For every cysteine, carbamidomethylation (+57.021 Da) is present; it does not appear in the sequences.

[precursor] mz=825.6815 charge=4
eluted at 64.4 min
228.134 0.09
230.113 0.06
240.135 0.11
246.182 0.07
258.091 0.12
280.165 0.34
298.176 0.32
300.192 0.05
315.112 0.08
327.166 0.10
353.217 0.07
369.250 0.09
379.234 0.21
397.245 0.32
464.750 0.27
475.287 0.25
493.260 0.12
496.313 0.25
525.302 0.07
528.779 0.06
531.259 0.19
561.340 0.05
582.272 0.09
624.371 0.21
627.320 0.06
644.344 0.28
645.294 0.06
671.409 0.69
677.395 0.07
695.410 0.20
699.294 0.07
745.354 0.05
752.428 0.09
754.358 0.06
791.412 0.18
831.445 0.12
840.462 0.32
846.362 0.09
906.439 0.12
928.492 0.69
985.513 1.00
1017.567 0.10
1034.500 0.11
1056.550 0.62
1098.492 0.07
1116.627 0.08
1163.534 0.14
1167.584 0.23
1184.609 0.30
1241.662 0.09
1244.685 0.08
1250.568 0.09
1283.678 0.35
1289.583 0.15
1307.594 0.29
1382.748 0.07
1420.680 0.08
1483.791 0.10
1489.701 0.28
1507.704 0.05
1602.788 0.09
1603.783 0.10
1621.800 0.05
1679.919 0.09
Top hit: LGMTQIFDQESGISIPVTVVQAGPCPVTQVK [secure]
Modifications: only the fixed ones
Monoisotopic mass: 3298.6941 Da
Error: +0.8 ppm
Matched intensity: 84%
Cleavages seen: 22 of 30
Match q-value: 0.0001
Protein: Large ribosomal subunit protein uL3 (rplC, P73320)
Species: Synechocystis sp.
Measured neutral mass: 3298.697 Da
Order not shown by the fragments: L1-Q5, P16-V17, P26-V27, T28-Q29, V30-K31
Fragment assignments:
228.134 0.09 [internal VQ]
230.113 0.06 [internal TQ]
240.135 0.11 [?]
246.182 0.07 [y2]
258.091 0.12 [internal PC]
280.165 0.34 [internal SIP-H2O]
298.176 0.32 [internal SIP]
300.192 0.05 [internal VTV]
315.112 0.08 [internal GPC]
327.166 0.10 [?]
353.217 0.07 [?]
369.250 0.09 [?]
379.234 0.21 [?]
397.245 0.32 [internal SIPV]
464.750 0.27 [y8^2]
475.287 0.25 [y4]
493.260 0.12 [y9^2]
496.313 0.25 [internal PVTVV]
525.302 0.07 [internal PVTQV]
528.779 0.06 [y10^2]
531.259 0.19 [b5]
561.340 0.05 [?]
582.272 0.09 [?]
624.371 0.21 [internal PVTVVQ]
627.320 0.06 [b6-NH3]
644.344 0.28 [b6]
645.294 0.06 [?]
671.409 0.69 [y6]
677.395 0.07 [?]
695.410 0.20 [?]
699.294 0.07 [?]
745.354 0.05 [?]
752.428 0.09 [?]
754.358 0.06 [?]
791.412 0.18 [b7]
831.445 0.12 [y7]
840.462 0.32 [y16^2]
846.362 0.09 [?]
906.439 0.12 [b8]
928.492 0.69 [y8]
985.513 1.00 [y9]
1017.567 0.10 [?]
1034.500 0.11 [b9]
1056.550 0.62 [y10]
1098.492 0.07 [?]
1116.627 0.08 [?]
1163.534 0.14 [b10]
1167.584 0.23 [y11-NH3]
1184.609 0.30 [y11]
1241.662 0.09 [?]
1244.685 0.08 [?]
1250.568 0.09 [b11]
1283.678 0.35 [y12]
1289.583 0.15 [b12-H2O]
1307.594 0.29 [b12]
1382.748 0.07 [y13]
1420.680 0.08 [b13]
1483.791 0.10 [y14]
1489.701 0.28 [b14-H2O]
1507.704 0.05 [b14]
1602.788 0.09 [b15-H2O]
1603.783 0.10 [b15-H2O iso1]
1621.800 0.05 [?]
1679.919 0.09 [y16]

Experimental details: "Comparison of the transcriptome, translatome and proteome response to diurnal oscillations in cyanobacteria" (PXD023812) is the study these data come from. The sample originates from Synechocystis sp. PCC 6803 substr. GT-I. The sample: strain: PCC 6803 substrain GT-I; material: cells; medium: BG-11; setting: turbidostat photobioreactor, artificial day-night light regime, 7% CO2. The protease here was trypsin. Note that the data were acquired on Q Exactive HF with HCD fragmentation.